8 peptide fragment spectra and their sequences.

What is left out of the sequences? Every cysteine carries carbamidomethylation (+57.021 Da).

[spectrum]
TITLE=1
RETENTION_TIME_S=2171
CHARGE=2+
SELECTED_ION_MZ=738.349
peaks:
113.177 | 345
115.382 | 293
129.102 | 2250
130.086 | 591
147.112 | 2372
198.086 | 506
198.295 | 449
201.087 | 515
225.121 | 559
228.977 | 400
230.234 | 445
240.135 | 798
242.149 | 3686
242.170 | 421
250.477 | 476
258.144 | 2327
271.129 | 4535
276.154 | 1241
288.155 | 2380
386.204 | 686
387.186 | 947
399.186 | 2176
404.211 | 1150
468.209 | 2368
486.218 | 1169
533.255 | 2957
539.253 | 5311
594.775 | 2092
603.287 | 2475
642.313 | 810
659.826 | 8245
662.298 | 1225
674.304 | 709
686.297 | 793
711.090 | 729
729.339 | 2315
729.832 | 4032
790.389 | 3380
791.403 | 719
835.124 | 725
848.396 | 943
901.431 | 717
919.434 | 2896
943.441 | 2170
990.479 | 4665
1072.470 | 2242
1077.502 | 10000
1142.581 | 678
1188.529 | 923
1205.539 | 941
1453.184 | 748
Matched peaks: 147.112 (y1+ +K), 276.154 (y2+ +E), 404.211 (y3+ +Q), 533.255 (y4+ +E), 662.298 (y5+ +E), 790.389 (y6+ +K), 919.434 (y7+ +E), 990.479 (y8+ +A), 1077.502 (y9+ +S), 539.253 (y9++), 603.287 (y10++ +Q), 659.826 (y11++ +L), 271.129 (b2+ +[Acetyl]-DL), 399.186 (b3+ +Q), 486.218 (b4+ +S), 686.297 (b6+ +AE), 943.441 (b8+ +KE), 1072.470 (b9+ +E), 129.102 (y1-H2O+), 130.086 (y1-NH3+), 258.144 (y2-H2O+), 386.204 (y3-H2O+), 387.186 (y3-NH3+), 901.431 (y7-H2O+), 1188.529 (y10-NH3+), 594.775 (y10-NH3++), 468.209 (b4-H2O+), 729.339 (prec-H2O++), 729.832 (prec-NH3++), 201.087 (AE internal), 242.149 (LQ internal)
Peptide candidates:
* [Acetyl]-DLQSAEKEEQEK [99%]
Calculated monoisotopic mass: 1474.6787 Da; Order not fixed by the main ion series: none

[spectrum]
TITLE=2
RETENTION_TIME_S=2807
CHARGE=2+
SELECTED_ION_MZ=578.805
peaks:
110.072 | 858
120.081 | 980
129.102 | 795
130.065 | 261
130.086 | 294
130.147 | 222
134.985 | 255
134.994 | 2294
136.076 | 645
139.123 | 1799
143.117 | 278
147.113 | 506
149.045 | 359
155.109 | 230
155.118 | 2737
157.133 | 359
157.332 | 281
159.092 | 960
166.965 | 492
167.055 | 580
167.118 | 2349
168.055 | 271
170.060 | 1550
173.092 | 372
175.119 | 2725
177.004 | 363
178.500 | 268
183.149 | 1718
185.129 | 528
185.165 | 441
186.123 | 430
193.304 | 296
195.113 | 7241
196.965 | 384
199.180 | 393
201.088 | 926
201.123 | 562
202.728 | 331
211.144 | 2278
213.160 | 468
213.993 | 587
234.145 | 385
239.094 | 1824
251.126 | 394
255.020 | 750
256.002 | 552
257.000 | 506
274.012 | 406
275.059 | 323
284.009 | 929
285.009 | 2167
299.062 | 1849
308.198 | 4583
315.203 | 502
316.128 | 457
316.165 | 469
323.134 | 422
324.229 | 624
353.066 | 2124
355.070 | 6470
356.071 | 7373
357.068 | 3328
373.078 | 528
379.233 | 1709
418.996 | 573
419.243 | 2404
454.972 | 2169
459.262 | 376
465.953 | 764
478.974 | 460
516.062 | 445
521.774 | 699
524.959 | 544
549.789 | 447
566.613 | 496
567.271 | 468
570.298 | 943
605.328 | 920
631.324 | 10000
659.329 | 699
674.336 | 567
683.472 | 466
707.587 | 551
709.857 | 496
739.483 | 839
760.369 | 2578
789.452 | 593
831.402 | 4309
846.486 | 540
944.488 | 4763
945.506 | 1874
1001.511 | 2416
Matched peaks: 175.119 (y1+ +R), 419.243 (y3+ +ML), 631.324 (y5+ +PD), 316.165 (y5++), 760.369 (y6+ +E), 831.402 (y7+ +A), 944.488 (y8+ +L), 1001.511 (y9+ +G), 195.113 (b2-H2O+), 308.198 (b3-H2O+), 379.233 (b4-H2O+), 605.328 (b6-H2O+), 185.129 (a2+), 570.298 (prec-NH3++)
Peptide candidates:
* [Acetyl]-LGLAEPDMLR [99%]
Calculated monoisotopic mass: 1155.5958 Da; Order not fixed by the main ion series: P6-D7, M8-L9

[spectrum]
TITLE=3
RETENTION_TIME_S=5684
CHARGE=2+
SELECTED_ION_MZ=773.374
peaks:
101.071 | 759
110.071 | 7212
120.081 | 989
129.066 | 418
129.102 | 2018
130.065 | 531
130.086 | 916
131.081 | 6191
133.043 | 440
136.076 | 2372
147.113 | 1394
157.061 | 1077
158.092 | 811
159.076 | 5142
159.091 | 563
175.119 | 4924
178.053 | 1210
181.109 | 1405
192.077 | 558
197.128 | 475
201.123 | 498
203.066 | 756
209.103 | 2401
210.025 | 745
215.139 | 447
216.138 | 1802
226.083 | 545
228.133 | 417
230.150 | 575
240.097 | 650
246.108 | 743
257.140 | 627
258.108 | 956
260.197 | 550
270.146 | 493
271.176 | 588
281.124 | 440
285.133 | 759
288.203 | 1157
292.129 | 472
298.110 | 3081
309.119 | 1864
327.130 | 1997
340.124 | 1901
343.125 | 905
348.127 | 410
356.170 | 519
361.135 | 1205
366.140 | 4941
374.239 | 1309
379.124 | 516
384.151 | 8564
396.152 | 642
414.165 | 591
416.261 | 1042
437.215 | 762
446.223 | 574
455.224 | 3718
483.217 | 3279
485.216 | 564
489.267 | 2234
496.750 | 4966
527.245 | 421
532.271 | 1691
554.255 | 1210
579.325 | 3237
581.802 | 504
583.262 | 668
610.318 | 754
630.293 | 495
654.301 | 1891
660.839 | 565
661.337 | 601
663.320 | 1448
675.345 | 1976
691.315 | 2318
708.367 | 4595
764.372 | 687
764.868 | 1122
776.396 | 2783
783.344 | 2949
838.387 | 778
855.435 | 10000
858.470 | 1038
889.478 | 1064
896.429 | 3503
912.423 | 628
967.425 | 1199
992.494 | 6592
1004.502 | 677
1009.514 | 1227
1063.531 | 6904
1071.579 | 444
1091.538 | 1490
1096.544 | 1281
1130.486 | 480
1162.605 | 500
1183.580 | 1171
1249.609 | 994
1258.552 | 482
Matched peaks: 175.119 (y1+ +R), 288.203 (y2+ +I), 416.261 (y3+ +Q), 579.325 (y4+ +Y), 708.367 (y5+ +E), 855.435 (y6+ +F), 992.494 (y7+ +H), 496.750 (y7++), 1063.531 (y8+ +A), 532.271 (y8++), 1162.605 (y9+ +V), 581.802 (y9++), 610.318 (y10++ +G), 660.839 (y11++ +T), 226.083 (b2+ +[Gln->pyro-Glu]-QN), 327.130 (b3+ +T), 384.151 (b4+ +G), 483.217 (b5+ +V), 554.255 (b6+ +A), 691.315 (b7+ +H), 838.387 (b8+ +F), 967.425 (b9+ +E), 1130.486 (b10+ +Y), 1258.552 (b11+ +Q), 158.092 (y1-NH3+), 271.176 (y2-NH3+), 309.119 (b3-H2O+), 366.140 (b4-H2O+), 455.224 (a5+), 663.320 (a7+), 764.372 (prec-H2O++), 764.868 (prec-NH3++), 131.081 (TG-CO internal), 159.076 (TG internal), 181.109 (AH-CO internal), 209.103 (AH internal), 228.133 (GVA internal), 257.140 (HF-CO internal), 285.133 (HF internal), 292.129 (YQ internal), 356.170 (AHF internal), 485.216 (AHFE internal), 101.071 (Imm-Q), 110.071 (Imm-H), 120.081 (Imm-F), 136.076 (Imm-Y), 661.337 (y11++ M+1)
Peptide candidates:
* [Gln->pyro-Glu]-QNTGVAHFEYQIR [99%]
Calculated monoisotopic mass: 1544.7372 Da; Order not fixed by the main ion series: Q1-N2

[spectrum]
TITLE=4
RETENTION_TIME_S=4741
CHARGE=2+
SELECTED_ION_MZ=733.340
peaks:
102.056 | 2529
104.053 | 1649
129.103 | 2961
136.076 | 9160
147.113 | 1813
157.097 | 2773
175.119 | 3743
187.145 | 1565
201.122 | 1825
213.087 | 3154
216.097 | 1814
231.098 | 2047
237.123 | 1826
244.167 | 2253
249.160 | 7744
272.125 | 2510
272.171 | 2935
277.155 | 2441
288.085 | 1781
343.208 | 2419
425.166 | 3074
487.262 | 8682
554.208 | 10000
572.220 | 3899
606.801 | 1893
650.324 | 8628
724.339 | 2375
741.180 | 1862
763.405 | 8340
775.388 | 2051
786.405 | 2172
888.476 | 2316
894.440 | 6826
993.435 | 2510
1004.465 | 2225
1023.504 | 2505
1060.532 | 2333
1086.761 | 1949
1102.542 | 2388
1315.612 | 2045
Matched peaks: 175.119 (y1+ +R), 272.171 (y2+ +P), 343.208 (y3+ +A), 487.262 (y5+ +GS), 650.324 (y6+ +Y), 763.405 (y7+ +L), 894.440 (y8+ +M), 1023.504 (y9+ +E), 213.087 (b2+ +[Gln->pyro-Glu]-QT), 572.220 (b5+ +ETE), 425.166 (b4-H2O+), 554.208 (b5-H2O+), 216.097 (GSA internal), 231.098 (TE internal), 249.160 (LY-CO internal), 277.155 (LY internal), 102.056 (Imm-E), 104.053 (Imm-M), 136.076 (Imm-Y)
Peptide candidates:
* [Gln->pyro-Glu]-QTETEMLYGSAPR [90%]
Calculated monoisotopic mass: 1464.6555 Da; Order not fixed by the main ion series: Q1-T2, E3-T4, G9-S10

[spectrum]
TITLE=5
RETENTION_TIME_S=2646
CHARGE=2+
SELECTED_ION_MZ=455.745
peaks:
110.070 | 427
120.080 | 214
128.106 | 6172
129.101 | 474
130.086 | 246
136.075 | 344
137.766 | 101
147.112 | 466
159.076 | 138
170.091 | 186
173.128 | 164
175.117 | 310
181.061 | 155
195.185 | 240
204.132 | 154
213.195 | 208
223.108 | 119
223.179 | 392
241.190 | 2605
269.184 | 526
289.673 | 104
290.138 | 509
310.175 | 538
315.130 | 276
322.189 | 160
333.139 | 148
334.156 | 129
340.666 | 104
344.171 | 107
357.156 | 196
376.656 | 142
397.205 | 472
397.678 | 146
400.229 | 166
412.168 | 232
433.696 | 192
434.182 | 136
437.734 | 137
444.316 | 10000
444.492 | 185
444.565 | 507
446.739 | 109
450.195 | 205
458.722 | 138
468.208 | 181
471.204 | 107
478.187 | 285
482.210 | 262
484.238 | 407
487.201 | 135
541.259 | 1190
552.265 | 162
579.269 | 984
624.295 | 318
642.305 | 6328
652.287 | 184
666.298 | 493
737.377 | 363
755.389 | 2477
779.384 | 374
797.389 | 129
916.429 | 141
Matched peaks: 147.112 (y1+ +K), 310.175 (y2+ +Y), 397.205 (y3+ +S), 484.238 (y4+ +S), 541.259 (y5+ +G), 642.305 (y6+ +T), 755.389 (y7+ +L), 269.184 (b2+ +[Acetyl]-LL), 129.101 (y1-H2O+), 130.086 (y1-NH3+), 624.295 (y6-H2O+), 737.377 (y7-H2O+), 128.106 (a1+), 241.190 (a2+), 446.739 (prec-H2O++), 159.076 (TG internal), 333.139 (TGSS internal), 136.075 (Imm-Y)
Peptide candidates:
* [Acetyl]-LLTGSSYK [99%]
Calculated monoisotopic mass: 909.4807 Da; Order not fixed by the main ion series: none

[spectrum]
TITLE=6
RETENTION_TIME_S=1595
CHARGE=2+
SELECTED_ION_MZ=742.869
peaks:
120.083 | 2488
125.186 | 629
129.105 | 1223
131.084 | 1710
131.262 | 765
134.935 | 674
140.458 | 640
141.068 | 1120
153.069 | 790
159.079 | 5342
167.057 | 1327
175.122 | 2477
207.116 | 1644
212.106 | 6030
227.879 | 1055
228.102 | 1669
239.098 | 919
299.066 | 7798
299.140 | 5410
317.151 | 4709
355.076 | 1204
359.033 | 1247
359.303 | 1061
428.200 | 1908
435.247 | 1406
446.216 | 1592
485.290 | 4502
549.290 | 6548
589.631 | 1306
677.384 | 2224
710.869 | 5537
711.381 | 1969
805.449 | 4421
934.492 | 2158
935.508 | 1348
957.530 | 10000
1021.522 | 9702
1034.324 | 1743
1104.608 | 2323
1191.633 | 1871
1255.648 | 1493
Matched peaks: 175.122 (y1+ +R), 435.247 (y3+ +LM[Oxidation]), 549.290 (y4+ +N), 677.384 (y5+ +K), 805.449 (y6+ +Q), 934.492 (y7+ +E), 1021.522 (y8+ +S), 159.079 (b2+ +AS), 317.151 (b4+ +AS), 485.290 (y4-CH4SO+), 957.530 (y8-CH4SO+), 1191.633 (y10-CH4SO+), 141.068 (b2-H2O+), 212.106 (b3-H2O+), 299.140 (b4-H2O+), 446.216 (b5-H2O+), 131.084 (a2+), 710.869 (prec-CH4SO++), 120.083 (Imm-F)
Peptide candidates:
* ASASFSEQKNLM[Oxidation]R [99%]
Calculated monoisotopic mass: 1483.7089 Da; Order not fixed by the main ion series: A1-S2, A3-S4, L11-M12

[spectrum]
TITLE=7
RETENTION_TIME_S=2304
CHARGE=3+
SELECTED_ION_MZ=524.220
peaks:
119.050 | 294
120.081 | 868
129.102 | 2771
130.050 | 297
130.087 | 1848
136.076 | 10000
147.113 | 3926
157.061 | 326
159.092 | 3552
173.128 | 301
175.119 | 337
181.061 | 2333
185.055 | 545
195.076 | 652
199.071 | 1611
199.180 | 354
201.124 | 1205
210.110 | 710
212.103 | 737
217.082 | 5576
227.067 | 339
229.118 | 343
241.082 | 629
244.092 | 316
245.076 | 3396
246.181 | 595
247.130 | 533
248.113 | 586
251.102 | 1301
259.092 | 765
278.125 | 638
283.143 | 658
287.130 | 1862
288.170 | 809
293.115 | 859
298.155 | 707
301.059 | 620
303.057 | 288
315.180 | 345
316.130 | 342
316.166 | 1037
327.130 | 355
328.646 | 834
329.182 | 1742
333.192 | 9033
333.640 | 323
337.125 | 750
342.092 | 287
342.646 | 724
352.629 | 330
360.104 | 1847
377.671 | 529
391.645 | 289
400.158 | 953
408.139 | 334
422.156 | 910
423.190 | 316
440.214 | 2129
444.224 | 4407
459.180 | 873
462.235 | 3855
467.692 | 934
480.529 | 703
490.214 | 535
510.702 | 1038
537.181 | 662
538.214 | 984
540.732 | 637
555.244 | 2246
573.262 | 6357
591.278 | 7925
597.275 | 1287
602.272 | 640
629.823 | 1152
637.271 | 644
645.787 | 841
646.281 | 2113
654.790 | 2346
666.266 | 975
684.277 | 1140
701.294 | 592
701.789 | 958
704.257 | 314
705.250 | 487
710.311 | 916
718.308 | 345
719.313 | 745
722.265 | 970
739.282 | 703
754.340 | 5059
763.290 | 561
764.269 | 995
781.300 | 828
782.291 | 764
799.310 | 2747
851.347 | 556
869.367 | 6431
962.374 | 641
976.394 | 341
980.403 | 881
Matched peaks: 147.113 (y1+ +K), 333.192 (y2+ +W), 462.235 (y3+ +E), 591.278 (y4+ +E), 754.340 (y5+ +Y), 377.671 (y5++), 869.367 (y6+ +D), 245.076 (b2+ +DE), 360.104 (b3+ +D), 129.102 (y1-H2O+), 130.087 (y1-NH3+), 315.180 (y2-H2O+), 316.166 (y2-NH3+), 444.224 (y3-H2O+), 573.262 (y4-H2O+), 490.214 (y7-H2O++), 540.732 (y8-H2O++), 597.275 (y9-H2O++), 654.790 (y10-H2O++), 719.313 (y11-H2O++), 227.067 (b2-H2O+), 342.092 (b3-H2O+), 684.277 (b6-H2O+), 799.310 (b7-H2O+), 962.374 (b8-H2O+), 217.082 (a2+), 201.124 (DL-CO internal), 229.118 (DL internal), 241.082 (EE-H2O internal), 244.092 (QD internal), 259.092 (EE internal), 293.115 (YE internal), 316.130 (EW internal), 408.139 (DYE internal), 422.156 (YEE internal), 537.181 (DYEE internal), 136.076 (Imm-Y), 159.092 (Imm-W)
Peptide candidates:
* DEDLTQDYEEWK [90%]
Calculated monoisotopic mass: 1569.6471 Da; Order not fixed by the main ion series: D1-E2, L4-Q6

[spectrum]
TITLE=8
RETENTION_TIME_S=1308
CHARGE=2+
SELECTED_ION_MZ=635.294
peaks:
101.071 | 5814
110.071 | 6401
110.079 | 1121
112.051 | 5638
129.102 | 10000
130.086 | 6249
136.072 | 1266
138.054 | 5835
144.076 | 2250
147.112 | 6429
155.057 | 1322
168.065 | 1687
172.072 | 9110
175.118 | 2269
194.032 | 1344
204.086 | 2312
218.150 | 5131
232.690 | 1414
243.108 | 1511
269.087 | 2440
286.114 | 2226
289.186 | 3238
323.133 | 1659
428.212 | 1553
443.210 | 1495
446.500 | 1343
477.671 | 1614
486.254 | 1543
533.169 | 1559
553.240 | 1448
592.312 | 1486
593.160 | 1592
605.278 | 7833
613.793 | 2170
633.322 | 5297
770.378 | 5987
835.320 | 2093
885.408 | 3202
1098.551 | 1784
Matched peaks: 147.112 (y1+ +K), 218.150 (y2+ +A), 289.186 (y3+ +A), 633.322 (y6+ +SQE), 770.378 (y7+ +H), 885.408 (y8+ +D), 443.210 (y8++), 172.072 (b1+ +[Carbamyl]-Q), 286.114 (b2+ +N), 129.102 (y1-H2O+), 130.086 (y1-NH3+), 269.087 (b2-NH3+), 835.320 (b7-NH3+), 553.240 (b10-H2O++), 144.076 (a1+), 101.071 (Imm-Q), 110.071 (Imm-H)
Peptide candidates:
* [Carbamyl]-QNVDHSQEAAK [99%]
Calculated monoisotopic mass: 1268.5745 Da; Order not fixed by the main ion series: S6-E8

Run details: Source organism: Homo sapiens. For digestion, trypsin was used. The method of fragmentation was HCD.